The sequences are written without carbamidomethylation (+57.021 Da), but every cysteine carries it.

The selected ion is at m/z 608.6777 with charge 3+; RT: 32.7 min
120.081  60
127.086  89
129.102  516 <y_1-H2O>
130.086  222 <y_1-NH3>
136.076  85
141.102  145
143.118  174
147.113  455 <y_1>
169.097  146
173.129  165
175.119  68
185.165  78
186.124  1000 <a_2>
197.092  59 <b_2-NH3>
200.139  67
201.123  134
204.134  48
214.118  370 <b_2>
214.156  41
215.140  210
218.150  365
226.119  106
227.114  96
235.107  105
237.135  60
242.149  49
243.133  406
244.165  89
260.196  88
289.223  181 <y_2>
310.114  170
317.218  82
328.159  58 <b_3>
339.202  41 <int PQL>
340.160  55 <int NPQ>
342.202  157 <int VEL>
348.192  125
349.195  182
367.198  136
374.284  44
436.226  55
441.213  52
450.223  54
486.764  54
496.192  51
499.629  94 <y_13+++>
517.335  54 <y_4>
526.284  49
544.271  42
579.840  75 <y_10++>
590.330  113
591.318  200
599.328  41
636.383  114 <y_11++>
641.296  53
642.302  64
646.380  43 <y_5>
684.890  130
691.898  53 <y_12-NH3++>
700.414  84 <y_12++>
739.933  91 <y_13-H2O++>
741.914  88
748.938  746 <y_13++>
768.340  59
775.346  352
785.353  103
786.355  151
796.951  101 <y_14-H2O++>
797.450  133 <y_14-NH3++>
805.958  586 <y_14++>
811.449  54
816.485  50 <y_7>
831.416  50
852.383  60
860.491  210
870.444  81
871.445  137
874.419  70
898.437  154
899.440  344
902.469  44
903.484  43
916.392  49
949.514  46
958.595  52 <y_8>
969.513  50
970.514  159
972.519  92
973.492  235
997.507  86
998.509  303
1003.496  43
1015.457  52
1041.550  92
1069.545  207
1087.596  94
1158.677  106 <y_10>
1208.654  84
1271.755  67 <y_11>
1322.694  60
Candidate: NVNPQLAEK(+14.02)AVELDK(+14.02)K (very likely, 85%)
Formula: C80H138N22O26 | Error: -2.2 ppm | Intensity explained: 40% | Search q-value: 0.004 | Precursor neutral mass: 1823.011 Da | Order not fixed by the main ion series: N1-V2, A7-E8, A10-V11, L13-D14

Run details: Experimental condition: organism: Metallosphaera javensis and Candidatus Micrarchaeota ARM-1; material: whole cells; treatment: co-culture with symbiont ARM-1. Cleaved with trypsin. MS instrument: Orbitrap Exploris 480 | fragmentation: HCD.